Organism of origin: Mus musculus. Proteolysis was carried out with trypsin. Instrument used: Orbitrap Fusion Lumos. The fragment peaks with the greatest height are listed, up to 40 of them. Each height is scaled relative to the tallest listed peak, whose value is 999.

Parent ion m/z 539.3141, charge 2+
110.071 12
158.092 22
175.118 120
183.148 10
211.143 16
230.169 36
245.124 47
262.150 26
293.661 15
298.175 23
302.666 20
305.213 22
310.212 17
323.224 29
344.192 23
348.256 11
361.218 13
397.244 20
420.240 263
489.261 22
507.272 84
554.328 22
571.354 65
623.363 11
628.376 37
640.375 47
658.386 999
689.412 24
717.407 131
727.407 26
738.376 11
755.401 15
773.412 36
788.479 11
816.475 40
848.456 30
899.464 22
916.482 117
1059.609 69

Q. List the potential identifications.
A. (tmtpro)-N(deam)SPLVSR
Certainty: almost certain, 99%

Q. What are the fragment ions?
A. y1 at 175.118, y2 at 262.150, y3 at 361.218, y5 at 571.354, y6 at 658.386, b1 at 420.240, b2 at 507.272, b4 at 717.407, b5 at 816.475, y1-NH3 at 158.092, y2-NH3 at 245.124, y3-NH3 at 344.192, y5-NH3 at 554.328, y6-H2O at 640.375, b2-H2O at 489.261, a4 at 689.412, a5 at 788.479, PL-CO internal at 183.148, PL internal at 211.143, SPL internal at 298.175, PLV internal at 310.212, SPLV internal at 397.244, whole tag at 305.213

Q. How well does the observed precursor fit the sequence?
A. The m/z should be 539.3148 in theory, so the error is -1.3 ppm.

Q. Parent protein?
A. Malate dehydrogenase, mitochondrial (Mdh2, P08249), residues 46 to 52.

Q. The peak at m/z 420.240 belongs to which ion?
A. Ion: b1. m/z: 420.240. Corresponds to the first residue (N), charge 1+.